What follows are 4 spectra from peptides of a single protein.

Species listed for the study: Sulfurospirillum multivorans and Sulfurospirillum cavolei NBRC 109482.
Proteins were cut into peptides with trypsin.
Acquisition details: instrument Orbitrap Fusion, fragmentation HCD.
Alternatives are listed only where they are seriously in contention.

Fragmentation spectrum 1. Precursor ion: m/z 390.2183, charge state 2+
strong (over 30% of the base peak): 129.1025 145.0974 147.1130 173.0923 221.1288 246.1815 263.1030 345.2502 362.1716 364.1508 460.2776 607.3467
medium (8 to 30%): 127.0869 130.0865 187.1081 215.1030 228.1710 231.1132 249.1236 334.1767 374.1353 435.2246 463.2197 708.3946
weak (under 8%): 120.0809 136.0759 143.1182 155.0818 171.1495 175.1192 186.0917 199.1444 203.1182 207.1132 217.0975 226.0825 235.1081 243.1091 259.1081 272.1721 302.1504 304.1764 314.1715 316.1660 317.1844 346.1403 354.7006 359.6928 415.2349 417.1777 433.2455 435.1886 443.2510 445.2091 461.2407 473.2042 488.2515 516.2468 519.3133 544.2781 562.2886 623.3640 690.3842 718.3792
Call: ATFDVVK 99%
Fragment matches: 120.08 [imm. F] | 129.10 [y(1)-H2O] | 130.09 [y(1)-NH3] | 145.10 [a(2)] | 147.11 [y(1)] | 155.08 [b(2)-H2O] | 171.15 [VV-CO internal] | 173.09 [b(2)] | 187.11 [DV-CO internal] | 199.14 [VV internal] | 215.10 [DV internal] | 221.13 [TF-CO internal] | 228.17 [y(2)-H2O] | 231.11 [TF-H2O internal] | 235.11 [FD-CO internal] | 246.18 [y(2)] | 249.12 [TF internal] | 263.10 [FD internal] | 302.15 [b(3)-H2O] | 304.18 [y(5)++] | 314.17 [DVV internal] | 345.25 [y(3)] | 346.14 [TFD-H2O internal] | 354.70 [y(6)++] | 362.17 [FDV internal] | 364.15 [TFD internal] | 417.18 [b(4)-H2O] | 435.19 [b(4)] | 443.25 [y(4)-NH3] | 460.28 [y(4)] | 461.24 [FDVV internal] | 463.22 [TFDV internal] | 516.25 [b(5)-H2O] | 607.35 [y(5)] | 690.38 [y(6)-H2O] | 708.39 [y(6)]

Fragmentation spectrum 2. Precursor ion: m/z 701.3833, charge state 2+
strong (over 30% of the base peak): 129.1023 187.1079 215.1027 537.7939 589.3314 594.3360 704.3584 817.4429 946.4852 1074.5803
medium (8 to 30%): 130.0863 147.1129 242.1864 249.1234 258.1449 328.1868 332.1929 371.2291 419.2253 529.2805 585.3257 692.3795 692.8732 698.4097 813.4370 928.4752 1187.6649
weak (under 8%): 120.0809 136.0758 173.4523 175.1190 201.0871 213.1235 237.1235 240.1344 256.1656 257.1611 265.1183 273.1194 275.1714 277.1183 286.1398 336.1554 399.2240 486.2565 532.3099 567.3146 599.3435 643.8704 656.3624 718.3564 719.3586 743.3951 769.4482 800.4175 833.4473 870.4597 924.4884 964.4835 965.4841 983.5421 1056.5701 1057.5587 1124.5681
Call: DVIKELDGLSGQK 99%
Fragment matches: 129.10 [y(1)-H2O] | 130.09 [y(1)-NH3] | 147.11 [y(1)] | 187.11 [a(2)] | 215.10 [b(2)] | 242.19 [IK internal] | 257.16 [y(2)-H2O] | 258.14 [y(2)-NH3] | 273.12 [SGQ internal] | 275.17 [y(2)] | 286.14 [LDG internal] | 328.19 [b(3)] | 332.19 [y(3)] | 371.23 [IKE internal] | 399.22 [LDGL internal] | 419.23 [y(4)] | 486.26 [KELD internal] | 529.28 [y(10)-NH3++] | 532.31 [y(5)] | 537.79 [y(10)++] | 567.31 [b(5)-H2O] | 585.33 [b(5)] | 589.33 [y(6)] | 594.34 [y(11)++] | 643.87 [y(12)++] | 692.38 [p-H2O++] | 692.87 [p-NH3++] | 698.41 [b(6)] | 704.36 [y(7)] | 800.42 [y(8)-NH3] | 813.44 [b(7)] | 817.44 [y(8)] | 870.46 [b(8)] | 928.48 [y(9)-H2O] | 946.49 [y(9)] | 983.54 [b(9)] | 1056.57 [y(10)-H2O] | 1057.56 [y(10)-NH3] | 1074.58 [y(10)] | 1187.66 [y(11)]

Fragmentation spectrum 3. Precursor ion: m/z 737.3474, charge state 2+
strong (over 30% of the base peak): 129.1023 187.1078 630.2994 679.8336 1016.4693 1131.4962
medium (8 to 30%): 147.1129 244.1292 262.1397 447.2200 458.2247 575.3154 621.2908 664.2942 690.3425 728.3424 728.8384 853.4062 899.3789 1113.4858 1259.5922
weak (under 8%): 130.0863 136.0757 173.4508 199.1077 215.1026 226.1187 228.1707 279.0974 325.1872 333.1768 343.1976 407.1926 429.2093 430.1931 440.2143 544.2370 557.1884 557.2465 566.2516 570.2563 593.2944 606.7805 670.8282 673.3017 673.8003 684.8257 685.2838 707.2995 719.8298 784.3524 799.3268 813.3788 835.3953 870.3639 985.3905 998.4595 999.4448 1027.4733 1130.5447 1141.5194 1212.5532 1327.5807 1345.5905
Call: DVKDYYDKNADK 99%
Fragment matches: 129.10 [y(1)-H2O] | 130.09 [y(1)-NH3] | 136.08 [imm. Y] | 147.11 [y(1)] | 187.11 [a(2)] | 215.10 [b(2)] | 228.17 [VK internal] | 244.13 [y(2)-H2O] | 262.14 [y(2)] | 279.10 [DY internal] | 325.19 [b(3)-H2O] | 333.18 [y(3)] | 343.20 [b(3)] | 407.19 [KDY internal] | 429.21 [y(4)-H2O] | 430.19 [y(4)-NH3] | 440.21 [b(4)-H2O] | 447.22 [y(4)] | 458.22 [b(4)] | 557.19 [DYYD internal] | 557.25 [y(9)-H2O++] | 566.25 [y(9)++] | 570.26 [KDYY internal] | 575.32 [y(5)] | 593.29 [a(5)] | 606.78 [b(10)++] | 621.29 [b(5)] | 630.30 [y(10)++] | 664.29 [b(11)++] | 670.83 [y(11)-H2O++] | 679.83 [y(11)++] | 690.34 [y(6)] | 728.34 [p-H2O++] | 728.84 [p-NH3++] | 784.35 [b(6)] | 835.40 [y(7)-H2O] | 853.41 [y(7)] | 899.38 [b(7)] | 998.46 [y(8)-H2O] | 999.44 [y(8)-NH3] | 1016.47 [y(8)] | 1027.47 [b(8)] | 1113.49 [y(9)-H2O] | 1131.50 [y(9)] | 1141.52 [b(9)] | 1212.55 [b(10)] | 1259.59 [y(10)] | 1327.58 [b(11)]

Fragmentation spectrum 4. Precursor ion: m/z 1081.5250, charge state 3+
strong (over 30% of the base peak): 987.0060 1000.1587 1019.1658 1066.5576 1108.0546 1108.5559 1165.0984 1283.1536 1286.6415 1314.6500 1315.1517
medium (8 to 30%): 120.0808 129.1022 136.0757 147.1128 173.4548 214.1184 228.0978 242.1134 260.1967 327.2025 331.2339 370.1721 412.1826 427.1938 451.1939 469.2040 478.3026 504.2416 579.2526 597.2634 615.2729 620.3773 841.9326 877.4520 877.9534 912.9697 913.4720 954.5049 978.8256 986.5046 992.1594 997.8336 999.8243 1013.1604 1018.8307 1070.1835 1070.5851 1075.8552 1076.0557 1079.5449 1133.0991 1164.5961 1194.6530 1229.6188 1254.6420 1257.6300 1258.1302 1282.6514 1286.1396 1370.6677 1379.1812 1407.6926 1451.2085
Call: STGPSGQGGGELGWFAANQM(+15.99)VKPFSDAAFALK 99%
Fragment matches: 120.08 [imm. F] | 129.10 [y(1)-H2O] | 147.11 [y(1)] | 228.10 [b(3)-H2O] | 242.11 [GPS internal] | 260.20 [y(2)] | 331.23 [y(3)] | 370.17 [PSGQ internal] | 412.18 [b(5)-H2O] | 427.19 [PSGQG internal] | 469.20 [b(6)-H2O] | 478.30 [y(4)] | 597.26 [b(7)-H2O] | 615.27 [b(7)] | 620.38 [y(6)] | 841.93 [y(15)++] | 877.45 [y(16)++] | 877.95 [y(16)++ isotope] | 912.97 [y(17)++] | 913.47 [y(17)++ isotope] | 954.50 [y(18)-CH4SO++] | 986.50 [y(18)++] | 987.01 [y(18)++ isotope] | 999.82 [y(29)+++] | 1000.16 [y(29)+++ isotope] | 1018.83 [y(30)+++] | 1066.56 [y(10)] | 1075.86 [p-NH3+++] | 1076.06 [y(20)-CH4SO++] | 1079.54 [y(19)++] | 1108.05 [y(20)++] | 1108.56 [y(20)++ isotope] | 1164.60 [y(21)++] | 1165.10 [y(21)++ isotope] | 1194.65 [y(11)] | 1257.63 [y(23)++] | 1258.13 [y(23)++ isotope] | 1282.65 [y(25)-CH4SO++] | 1283.15 [y(25)-CH4SO++ isotope] | 1286.14 [y(24)++] | 1286.64 [y(24)++ isotope] | 1314.65 [y(25)++] | 1315.15 [y(25)++ isotope]

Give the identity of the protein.
Peptidyl-prolyl cis-trans isomerase ppiD (ppiD, A0AA86AM05, Sulfurospirillum multivorans).

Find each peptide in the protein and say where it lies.
DVKDYYDKNADK (114-125), DVIKELDGLSGQK (147-159), STGPSGQGGGELGWFAANQMVKPFSDAAFALK (172-203), ATFDVVK (232-238).

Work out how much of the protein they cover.
They cover 64 of 270 residues (24%).